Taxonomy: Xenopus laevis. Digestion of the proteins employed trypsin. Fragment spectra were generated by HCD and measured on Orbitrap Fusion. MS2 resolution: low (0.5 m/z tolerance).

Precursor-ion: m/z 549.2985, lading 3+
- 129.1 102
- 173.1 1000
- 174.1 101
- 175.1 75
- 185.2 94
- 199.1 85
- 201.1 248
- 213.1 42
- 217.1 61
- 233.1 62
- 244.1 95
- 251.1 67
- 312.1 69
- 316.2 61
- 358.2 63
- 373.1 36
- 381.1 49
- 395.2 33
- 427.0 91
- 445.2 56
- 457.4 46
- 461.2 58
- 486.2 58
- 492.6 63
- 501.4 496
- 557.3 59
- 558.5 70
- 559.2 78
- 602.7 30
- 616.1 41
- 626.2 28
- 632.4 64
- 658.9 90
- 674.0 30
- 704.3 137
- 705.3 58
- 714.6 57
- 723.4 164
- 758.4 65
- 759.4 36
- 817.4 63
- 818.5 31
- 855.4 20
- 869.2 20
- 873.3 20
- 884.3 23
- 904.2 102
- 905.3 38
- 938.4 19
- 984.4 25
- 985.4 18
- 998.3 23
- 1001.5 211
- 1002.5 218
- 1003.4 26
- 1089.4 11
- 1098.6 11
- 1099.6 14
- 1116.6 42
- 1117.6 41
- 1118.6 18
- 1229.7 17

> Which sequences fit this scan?
SLESLDPSLFAKNPK
P(correct): 99%

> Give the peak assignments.
y1-H2O at 129.1, a2 at 173.1, b2 at 201.1, y2 at 244.1, b3-H2O at 312.1, y3 at 358.2, y4 at 486.2, y9++ at 501.4, y5 at 557.3, y12++ at 658.9, y6 at 704.3, y6 M+1 at 705.3, y13++ at 723.4, y7 at 817.4, y7 M+1 at 818.5, y9 at 1001.5, b10 at 1089.4, y10 at 1116.6

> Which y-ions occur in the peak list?
y2, y3, y4, y5, y6, y7, y9, y10, y12 and y13.

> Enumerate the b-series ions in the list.
b2 and b10.

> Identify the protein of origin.
Matrin-type domain-containing protein (XELAEV_18012497mg, A0A974DN69), residues 338 to 352 (not unique: other genes encoding it, 3).

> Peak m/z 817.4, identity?
That's y7 at m/z 817.4, in other words the last 7 residues (LFAKNPK), charge 1+.